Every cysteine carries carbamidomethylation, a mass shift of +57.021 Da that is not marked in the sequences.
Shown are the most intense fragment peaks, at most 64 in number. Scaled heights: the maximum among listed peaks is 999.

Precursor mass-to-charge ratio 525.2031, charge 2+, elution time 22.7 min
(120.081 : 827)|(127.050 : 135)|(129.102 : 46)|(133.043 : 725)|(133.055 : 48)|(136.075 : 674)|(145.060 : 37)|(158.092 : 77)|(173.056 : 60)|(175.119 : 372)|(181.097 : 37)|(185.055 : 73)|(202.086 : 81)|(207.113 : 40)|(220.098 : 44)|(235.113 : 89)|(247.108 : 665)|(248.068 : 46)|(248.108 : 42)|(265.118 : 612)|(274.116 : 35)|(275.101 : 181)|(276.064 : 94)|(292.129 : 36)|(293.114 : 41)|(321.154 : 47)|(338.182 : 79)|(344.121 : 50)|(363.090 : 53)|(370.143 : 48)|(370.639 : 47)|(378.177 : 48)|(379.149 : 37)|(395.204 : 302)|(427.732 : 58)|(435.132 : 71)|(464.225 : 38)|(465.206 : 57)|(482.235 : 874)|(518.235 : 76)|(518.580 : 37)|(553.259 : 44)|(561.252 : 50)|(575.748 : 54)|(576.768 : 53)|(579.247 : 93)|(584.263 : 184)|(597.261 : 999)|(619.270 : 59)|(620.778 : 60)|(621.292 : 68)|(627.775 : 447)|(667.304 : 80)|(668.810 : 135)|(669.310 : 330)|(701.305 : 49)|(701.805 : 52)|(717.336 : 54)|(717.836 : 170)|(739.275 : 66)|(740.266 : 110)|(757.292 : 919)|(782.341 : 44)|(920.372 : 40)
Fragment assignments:
175.119: y1 +R
338.182: y2 +Y
395.204: y3 +G
482.235: y4 +S
597.261: y5 +D
757.292: y6 +C
379.149: y6++
293.114: b2 +EY
158.092: y1-NH3
321.154: y2-NH3
378.177: y3-NH3
464.225: y4-H2O
465.206: y4-NH3
579.247: y5-H2O
739.275: y6-H2O
740.266: y6-NH3
370.143: y6-H2O++
370.639: y6-NH3++
275.101: b2-H2O
435.132: b3-H2O
265.118: a2
127.050: internal SG-H2O
145.060: internal SG
248.068: internal CD-CO
276.064: internal CD
133.043: immonium C(cam)
136.075: immonium Y
Best match: EYCDSGYR
Match confidence: 99%
Precursor error: -0.3 ppm
Intensity explained: 61%
Protein match: Latent-transforming growth factor beta-binding protein 1 (LTBP1, Q14766)
Taxon: Homo sapiens
Precursor neutral mass: 1048.392 Da
Peptide ends: one end was not made by the enzyme
Residues the ladder does not order: E1-Y2

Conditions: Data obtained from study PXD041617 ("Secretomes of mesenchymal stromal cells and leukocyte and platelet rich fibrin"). Material from Homo sapiens was analysed. Conditions of this sample: material: L-PRF conditioned medium; extract: conditioned medium, 3 kDa ultrafiltration. Peptides were produced with trypsin as the protease. Fragmentation by HCD; spectra measured on LTQ Orbitrap Elite.